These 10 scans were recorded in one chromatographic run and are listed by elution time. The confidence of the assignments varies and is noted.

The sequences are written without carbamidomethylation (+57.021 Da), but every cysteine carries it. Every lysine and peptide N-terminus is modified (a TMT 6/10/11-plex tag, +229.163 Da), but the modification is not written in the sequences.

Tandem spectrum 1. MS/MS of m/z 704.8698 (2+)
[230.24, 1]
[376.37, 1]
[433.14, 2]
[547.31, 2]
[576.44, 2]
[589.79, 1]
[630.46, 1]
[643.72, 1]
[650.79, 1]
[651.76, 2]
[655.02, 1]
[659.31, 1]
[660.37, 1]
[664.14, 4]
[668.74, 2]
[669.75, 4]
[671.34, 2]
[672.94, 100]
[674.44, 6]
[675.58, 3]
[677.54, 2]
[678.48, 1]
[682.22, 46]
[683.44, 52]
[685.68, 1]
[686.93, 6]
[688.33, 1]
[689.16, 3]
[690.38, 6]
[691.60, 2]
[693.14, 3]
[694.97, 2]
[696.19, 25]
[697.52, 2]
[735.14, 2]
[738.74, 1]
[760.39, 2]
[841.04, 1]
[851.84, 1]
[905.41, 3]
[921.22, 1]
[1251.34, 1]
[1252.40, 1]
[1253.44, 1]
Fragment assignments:
674.44,y6
696.19,p-H2O++
735.14,b4
Interpretation: NEM[Oxidation]DSVIISR
Probability: 50%
Alternatives: none close

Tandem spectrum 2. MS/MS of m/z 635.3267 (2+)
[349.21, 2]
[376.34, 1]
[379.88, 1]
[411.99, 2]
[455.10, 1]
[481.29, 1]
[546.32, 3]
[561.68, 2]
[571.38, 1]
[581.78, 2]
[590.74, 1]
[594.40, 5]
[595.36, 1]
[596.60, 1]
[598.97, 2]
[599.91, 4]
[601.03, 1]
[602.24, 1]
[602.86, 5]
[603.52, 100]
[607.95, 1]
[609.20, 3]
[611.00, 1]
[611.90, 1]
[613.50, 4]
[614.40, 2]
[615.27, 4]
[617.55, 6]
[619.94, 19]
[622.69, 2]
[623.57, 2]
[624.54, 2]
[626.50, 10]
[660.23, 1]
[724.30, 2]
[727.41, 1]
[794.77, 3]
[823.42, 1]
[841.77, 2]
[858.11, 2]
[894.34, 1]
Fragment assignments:
546.32,y5
626.50,p-H2O++
Interpretation: FM[Oxidation]AEVGTNR
Probability: 90%
Alternatives: none close

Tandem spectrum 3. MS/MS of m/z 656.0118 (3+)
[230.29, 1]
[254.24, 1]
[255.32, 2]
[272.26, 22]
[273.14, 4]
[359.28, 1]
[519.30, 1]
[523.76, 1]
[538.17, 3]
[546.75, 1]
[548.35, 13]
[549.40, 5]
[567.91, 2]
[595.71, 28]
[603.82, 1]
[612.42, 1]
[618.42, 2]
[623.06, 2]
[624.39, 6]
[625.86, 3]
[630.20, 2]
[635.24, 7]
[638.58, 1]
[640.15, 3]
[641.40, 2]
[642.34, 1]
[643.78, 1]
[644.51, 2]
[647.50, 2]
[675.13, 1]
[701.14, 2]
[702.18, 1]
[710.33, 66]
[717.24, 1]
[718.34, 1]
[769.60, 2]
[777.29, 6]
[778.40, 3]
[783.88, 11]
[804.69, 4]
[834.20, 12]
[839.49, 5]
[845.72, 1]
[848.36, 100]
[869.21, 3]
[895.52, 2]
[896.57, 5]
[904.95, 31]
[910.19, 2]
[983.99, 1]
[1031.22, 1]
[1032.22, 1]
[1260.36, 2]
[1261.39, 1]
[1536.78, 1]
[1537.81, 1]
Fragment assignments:
255.32,y2-NH3
272.26,y2
538.17,b5++
548.35,y4
549.40,y4 M+1
595.71,b6++
618.42,b3
710.33,b8++
777.29,y6
778.40,y6 M+1
783.88,b9++
804.69,y11++
848.36,b10++
896.57,b11++
Interpretation: ECVVKDNDFEPR
Probability: 98%
Alternatives: none close

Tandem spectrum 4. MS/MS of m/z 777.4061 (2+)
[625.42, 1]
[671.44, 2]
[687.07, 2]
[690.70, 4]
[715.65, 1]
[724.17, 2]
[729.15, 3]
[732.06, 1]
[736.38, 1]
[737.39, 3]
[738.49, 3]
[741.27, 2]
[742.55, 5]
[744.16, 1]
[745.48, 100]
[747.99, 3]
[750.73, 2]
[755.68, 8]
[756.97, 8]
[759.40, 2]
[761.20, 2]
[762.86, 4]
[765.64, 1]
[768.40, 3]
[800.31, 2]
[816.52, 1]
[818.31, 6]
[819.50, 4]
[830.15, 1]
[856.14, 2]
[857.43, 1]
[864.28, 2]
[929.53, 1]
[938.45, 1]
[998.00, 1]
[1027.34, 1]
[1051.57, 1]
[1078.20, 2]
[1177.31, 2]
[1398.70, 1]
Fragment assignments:
768.40,p-H2O++
864.28,b5
Interpretation: M[Oxidation]VCVEYPGVVR
Probability: 90%
Alternatives: none close

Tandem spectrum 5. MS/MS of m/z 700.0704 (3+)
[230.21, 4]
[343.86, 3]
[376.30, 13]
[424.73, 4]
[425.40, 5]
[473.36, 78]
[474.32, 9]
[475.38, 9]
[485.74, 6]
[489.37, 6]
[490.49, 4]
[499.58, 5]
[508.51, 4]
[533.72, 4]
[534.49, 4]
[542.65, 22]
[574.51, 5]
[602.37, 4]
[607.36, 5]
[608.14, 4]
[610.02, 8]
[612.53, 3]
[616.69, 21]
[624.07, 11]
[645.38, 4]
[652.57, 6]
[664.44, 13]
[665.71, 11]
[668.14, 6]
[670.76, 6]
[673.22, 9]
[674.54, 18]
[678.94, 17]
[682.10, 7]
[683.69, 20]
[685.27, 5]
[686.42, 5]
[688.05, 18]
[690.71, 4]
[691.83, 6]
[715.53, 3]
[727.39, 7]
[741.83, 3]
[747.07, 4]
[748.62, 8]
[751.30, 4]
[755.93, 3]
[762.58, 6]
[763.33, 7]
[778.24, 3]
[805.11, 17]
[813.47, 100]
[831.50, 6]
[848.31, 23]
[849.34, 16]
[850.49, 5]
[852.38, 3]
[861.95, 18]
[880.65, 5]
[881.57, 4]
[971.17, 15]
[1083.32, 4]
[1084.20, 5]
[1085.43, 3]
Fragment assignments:
376.30,y1
473.36,y2
474.32,y2 M+1
508.51,y6++
542.65,b5++
624.07,b6++
674.54,b7++
751.30,y4
755.93,b8++
813.47,b9++
852.38,y5
861.95,b10++
Interpretation: VKPWNYTYDPK
Probability: 99%
Alternatives: none close

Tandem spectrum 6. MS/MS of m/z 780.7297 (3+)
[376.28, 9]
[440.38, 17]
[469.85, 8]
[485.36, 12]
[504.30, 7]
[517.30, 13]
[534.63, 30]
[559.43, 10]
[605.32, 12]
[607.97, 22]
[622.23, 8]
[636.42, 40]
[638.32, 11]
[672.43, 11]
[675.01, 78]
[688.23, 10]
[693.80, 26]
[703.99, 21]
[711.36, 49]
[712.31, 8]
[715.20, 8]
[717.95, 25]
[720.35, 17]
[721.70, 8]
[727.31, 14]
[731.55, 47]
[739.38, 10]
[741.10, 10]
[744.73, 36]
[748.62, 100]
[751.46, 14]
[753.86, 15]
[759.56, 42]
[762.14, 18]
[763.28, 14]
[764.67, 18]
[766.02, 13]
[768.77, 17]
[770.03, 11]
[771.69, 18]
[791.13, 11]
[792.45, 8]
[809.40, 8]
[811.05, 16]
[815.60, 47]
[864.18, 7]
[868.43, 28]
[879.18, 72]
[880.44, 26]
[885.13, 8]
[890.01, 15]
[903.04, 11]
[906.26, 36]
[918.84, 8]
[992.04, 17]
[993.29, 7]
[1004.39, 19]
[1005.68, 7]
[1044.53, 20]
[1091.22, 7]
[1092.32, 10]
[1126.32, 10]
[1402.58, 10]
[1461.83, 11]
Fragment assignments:
485.36,b3
622.23,y6
675.01,b11++
711.36,b5
712.31,b5 M+1
731.55,b12++
815.60,y15++
879.18,y8
992.04,y9
1004.39,b8
1461.83,b12
Interpretation: ALAPEPPVSQELPCSSEGSR
Probability: 90%
Alternatives: none close

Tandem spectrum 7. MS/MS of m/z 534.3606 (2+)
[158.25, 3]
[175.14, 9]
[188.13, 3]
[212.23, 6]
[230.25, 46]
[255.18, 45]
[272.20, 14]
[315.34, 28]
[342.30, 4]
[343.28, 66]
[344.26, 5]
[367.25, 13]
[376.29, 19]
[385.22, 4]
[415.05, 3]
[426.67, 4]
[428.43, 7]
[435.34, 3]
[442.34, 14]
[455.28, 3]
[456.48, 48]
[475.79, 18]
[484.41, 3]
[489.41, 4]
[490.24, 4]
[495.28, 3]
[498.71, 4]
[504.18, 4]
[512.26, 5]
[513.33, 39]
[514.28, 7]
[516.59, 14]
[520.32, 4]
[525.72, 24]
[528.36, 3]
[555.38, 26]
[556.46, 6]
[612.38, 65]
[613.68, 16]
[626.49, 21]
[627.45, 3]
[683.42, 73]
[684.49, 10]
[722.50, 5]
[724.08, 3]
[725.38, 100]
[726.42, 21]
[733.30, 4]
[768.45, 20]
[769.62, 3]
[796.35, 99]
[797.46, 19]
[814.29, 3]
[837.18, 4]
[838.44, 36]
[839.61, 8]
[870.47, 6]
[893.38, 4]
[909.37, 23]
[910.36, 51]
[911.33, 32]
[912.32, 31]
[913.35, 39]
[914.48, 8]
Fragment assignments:
175.14,y1
255.18,y2-NH3
272.20,y2
315.34,a1
343.28,b1
367.25,y3-H2O
385.22,y3
428.43,a2
442.34,y4
456.48,b2
495.28,y5-H2O
513.33,y5
514.28,y5 M+1
555.38,b3
556.46,b3 M+1
612.38,y6
626.49,b4
627.45,b4 M+1
683.42,b5
684.49,b5 M+1
725.38,y7
726.42,y7 M+1
Interpretation: LIVAGLPR
Probability: 99%
Alternatives: none close

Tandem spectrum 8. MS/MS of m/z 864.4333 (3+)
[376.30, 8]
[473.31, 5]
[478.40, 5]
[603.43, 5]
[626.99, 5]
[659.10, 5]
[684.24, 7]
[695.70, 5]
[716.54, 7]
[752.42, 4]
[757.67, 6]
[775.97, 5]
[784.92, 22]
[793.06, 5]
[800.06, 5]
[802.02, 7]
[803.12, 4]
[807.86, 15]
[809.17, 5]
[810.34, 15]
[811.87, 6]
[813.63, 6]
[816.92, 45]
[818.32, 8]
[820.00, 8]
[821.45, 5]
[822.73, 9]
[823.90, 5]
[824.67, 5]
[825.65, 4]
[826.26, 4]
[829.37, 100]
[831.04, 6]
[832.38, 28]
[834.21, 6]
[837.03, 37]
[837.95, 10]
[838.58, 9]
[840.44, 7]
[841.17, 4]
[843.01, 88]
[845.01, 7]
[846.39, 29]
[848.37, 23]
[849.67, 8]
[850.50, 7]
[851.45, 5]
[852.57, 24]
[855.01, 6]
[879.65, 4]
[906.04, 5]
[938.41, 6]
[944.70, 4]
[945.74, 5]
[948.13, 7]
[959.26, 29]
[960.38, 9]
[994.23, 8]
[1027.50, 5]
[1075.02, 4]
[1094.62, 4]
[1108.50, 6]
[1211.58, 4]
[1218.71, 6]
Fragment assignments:
376.30,y1
695.70,y9++
807.86,b12-H2O++
810.34,y11-NH3++ or y11-H2O++
816.92,b12++
818.32,b5
938.41,b6-NH3
959.26,y5
960.38,y5 M+1
1075.02,y15++
1108.50,b16++
Interpretation: RGDFIHVM[Oxidation]DNSDPNWWK
Probability: 90%
Alternatives: none close

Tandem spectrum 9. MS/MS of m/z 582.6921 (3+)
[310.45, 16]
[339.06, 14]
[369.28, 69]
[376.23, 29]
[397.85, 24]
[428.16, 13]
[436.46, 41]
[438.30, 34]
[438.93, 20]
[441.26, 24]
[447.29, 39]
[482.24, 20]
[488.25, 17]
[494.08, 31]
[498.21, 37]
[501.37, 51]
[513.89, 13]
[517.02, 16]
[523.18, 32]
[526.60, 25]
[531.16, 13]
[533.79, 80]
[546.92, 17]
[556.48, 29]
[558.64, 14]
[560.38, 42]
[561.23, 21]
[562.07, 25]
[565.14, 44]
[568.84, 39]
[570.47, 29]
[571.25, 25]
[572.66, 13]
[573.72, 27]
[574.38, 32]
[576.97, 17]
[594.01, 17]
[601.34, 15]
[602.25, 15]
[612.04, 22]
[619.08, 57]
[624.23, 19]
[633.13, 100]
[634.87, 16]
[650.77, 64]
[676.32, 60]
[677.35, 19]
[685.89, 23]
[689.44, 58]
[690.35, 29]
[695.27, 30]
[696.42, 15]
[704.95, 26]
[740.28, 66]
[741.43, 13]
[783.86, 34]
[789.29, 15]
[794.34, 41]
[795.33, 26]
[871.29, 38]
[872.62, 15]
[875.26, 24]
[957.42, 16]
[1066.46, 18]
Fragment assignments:
369.28,y3
428.16,b2
482.24,y4
526.60,y9++ or b8-H2O++
619.08,y5
633.13,b10++
676.32,y6
677.35,y6 M+1
689.44,b11++
695.27,b5
696.42,b5 M+1
789.29,y7
794.34,b6
795.33,b6 M+1
957.42,b7
Interpretation: VVPGIVYLGHIPPR
Probability: 99%
Alternatives: none close

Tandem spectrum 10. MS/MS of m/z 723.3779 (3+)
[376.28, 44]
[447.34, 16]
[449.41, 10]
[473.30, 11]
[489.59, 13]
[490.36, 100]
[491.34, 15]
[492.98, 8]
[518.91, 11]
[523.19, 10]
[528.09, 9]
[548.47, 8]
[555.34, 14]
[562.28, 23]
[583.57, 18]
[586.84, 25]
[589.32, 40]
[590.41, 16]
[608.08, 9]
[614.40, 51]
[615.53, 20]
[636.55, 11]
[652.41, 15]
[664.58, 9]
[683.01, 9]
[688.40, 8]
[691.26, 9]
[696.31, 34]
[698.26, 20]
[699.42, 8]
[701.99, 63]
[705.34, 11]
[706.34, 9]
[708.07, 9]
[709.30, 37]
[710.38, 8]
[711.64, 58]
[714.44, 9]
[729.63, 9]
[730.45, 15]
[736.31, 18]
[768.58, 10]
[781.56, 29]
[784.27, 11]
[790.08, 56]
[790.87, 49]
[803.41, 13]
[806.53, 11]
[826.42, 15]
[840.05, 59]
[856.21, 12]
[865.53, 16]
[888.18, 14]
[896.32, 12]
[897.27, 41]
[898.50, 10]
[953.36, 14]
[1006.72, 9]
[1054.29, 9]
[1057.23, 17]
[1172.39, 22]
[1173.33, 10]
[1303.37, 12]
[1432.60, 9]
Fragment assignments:
376.28,y1
473.30,y2-NH3
490.36,y2
491.34,y2 M+1
555.34,b3
586.84,b8++
589.32,y3
590.41,y3 M+1
636.55,y8++
652.41,b9++ or b4-H2O
736.31,y4
784.27,b5
790.08,b11++
840.05,b12++
865.53,y5
897.27,b13++ or b6
1172.39,b8
1173.33,b8 M+1
1432.60,b10
Interpretation: ILVDNLCDMEM[Oxidation]VNK
Probability: 99%
Alternatives: none close

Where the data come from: The specimen is from Homo sapiens. Sample details: run type: fraction series; material: hiPSC-derived pancreatic endocrine cells and adult pancreatic islets (mixed in TMT pool); extract: basic pH reversed-phase peptide fraction. Peptides were produced with trypsin as the protease. Peptides were fragmented with CID and the spectra were recorded on Orbitrap Fusion. Fragment tolerance: 0.5 m/z.